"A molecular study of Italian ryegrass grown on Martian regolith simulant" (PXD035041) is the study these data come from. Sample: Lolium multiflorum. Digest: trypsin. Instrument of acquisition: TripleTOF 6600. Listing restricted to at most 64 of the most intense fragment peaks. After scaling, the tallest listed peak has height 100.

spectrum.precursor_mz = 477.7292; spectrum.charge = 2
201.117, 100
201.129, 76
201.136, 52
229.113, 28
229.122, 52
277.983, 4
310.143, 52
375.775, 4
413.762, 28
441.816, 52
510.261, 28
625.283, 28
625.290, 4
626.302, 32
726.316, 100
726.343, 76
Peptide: DLTDSLM[Dioxidation]K (90%)
Mass error: +6.6 ppm | Measured neutral mass: 953.444 Da | Order not shown by the fragments: D1-L2, S5-L6, M7-K8
Ions assigned:
201.129	a2
726.343	y6
229.122	b2
310.143	y2
510.261	y4
625.290	y5